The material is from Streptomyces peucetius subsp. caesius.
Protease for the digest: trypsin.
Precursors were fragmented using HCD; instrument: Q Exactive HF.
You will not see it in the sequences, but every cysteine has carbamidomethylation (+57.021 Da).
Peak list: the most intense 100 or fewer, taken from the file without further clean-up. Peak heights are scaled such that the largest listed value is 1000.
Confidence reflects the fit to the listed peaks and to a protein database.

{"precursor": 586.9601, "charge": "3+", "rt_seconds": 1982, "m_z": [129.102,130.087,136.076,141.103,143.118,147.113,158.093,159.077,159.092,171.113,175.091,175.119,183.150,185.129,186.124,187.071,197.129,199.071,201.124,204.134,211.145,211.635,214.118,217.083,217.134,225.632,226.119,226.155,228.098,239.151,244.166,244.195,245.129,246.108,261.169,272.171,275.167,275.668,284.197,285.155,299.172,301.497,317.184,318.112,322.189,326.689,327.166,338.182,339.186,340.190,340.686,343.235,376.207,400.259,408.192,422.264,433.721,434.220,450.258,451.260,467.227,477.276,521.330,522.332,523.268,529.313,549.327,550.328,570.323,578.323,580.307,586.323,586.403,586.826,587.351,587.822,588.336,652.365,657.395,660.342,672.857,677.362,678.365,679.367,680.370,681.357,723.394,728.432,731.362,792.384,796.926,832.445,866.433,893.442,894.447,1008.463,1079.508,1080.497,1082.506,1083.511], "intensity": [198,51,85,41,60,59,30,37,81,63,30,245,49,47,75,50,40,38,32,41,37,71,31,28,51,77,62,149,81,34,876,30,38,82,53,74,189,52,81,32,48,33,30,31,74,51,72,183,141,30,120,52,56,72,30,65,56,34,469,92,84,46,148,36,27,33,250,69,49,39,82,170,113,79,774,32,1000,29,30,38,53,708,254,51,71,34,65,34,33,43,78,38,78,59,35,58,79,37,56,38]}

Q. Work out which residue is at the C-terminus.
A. R, that is, arginine.

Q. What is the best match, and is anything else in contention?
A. VRGHVMADTDPLEYR [99%]

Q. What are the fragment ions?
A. 136.08 Y immonium; 158.09 y1-NH3; 159.08 int. AD-CO; 175.12 y1; 183.15 int. PL-CO; 187.07 int. AD; 199.07 int. DT-H2O; 211.15 int. PL; 217.08 int. DT; 225.63 b4 2+; 239.15 b2-NH3; 275.17 b5 2+; 275.67 b5 2+ isotope; 318.11 int. MAD; 338.18 y2; 340.69 b6 2+; 376.21 b7 2+; 422.26 a4; 433.72 b8 2+; 434.22 b8 2+ isotope; 450.26 b4; 451.26 b4 isotope; 467.23 y3; 521.33 a5; 522.33 a5 isotope; 549.33 b5; 550.33 b5 isotope; 580.31 y4; 660.34 y5-NH3; 677.36 y5; 678.37 y5 isotope; 679.37 y5 2nd isotope; 680.37 b6; 792.38 y6; 866.43 b8; 893.44 y7; 894.45 y7 isotope; 1008.46 y8; 1079.51 y9; 1082.51 b10; 1083.51 b10 isotope

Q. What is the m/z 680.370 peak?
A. Identity of m/z 680.370: b6 - the first 6 residues (VRGHVM), charge 1+.

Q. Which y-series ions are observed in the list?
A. y1, y2, y3, y4, y5, y6, y7, y8 and y9.

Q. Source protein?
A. Multifunctional oxoglutarate decarboxylase/oxoglutarate dehydrogenase thiamine pyrophosphate-binding subunit/dihydrolipoyllysine-residue succinyltransferase subunit (OGH68_24680, A0ABY6IBF5), residues 425 to 439.